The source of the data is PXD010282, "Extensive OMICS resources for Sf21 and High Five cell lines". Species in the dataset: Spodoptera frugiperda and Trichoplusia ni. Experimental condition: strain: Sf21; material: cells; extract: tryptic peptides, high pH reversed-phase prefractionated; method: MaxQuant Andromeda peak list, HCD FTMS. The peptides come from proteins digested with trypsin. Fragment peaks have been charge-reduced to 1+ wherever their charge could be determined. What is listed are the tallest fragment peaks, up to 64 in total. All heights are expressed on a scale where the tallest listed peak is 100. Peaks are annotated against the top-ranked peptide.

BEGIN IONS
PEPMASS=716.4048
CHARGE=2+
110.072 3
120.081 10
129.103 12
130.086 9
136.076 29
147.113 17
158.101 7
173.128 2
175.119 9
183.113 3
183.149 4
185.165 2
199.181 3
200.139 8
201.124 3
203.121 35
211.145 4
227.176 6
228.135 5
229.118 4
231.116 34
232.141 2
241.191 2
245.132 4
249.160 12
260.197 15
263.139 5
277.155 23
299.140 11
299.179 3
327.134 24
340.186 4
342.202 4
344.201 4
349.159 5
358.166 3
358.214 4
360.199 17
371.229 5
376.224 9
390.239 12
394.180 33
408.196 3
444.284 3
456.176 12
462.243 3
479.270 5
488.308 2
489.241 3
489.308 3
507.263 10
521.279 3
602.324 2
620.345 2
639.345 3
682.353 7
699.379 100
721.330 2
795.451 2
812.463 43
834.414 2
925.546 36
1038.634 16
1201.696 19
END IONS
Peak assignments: 136.076 is immonium Y, 175.119 is y1, 183.149 is int(LP-CO), 199.181 is int(LL-CO), 203.121 is a2, 211.145 is int(LP), 227.176 is int(LL), 231.116 is b2, 232.141 is y2, 249.160 is int(YL-CO), 263.139 is int(VY), 277.155 is int(YL), 340.186 is int(PLE), 360.199 is y4, 376.224 is int(VYL), 390.239 is int(YLL), 394.180 is b3, 479.270 is a4, 489.241 is y5, 489.308 is int(VYLL), 507.263 is b4, 602.324 is y6, 620.345 is b5, 682.353 is y7-NH3, 699.379 is y7, 812.463 is y8, 925.546 is y9, 1038.634 is y10, 1201.696 is y11
Putative IDs:
1. MVYLLLPLEGAGR 0.99
Modified residues: none
Elemental formula: C66H110N16O17S
Matched intensity: 71%
Cleavages seen: 10 of 12
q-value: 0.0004
Observed mass: 1430.795 Da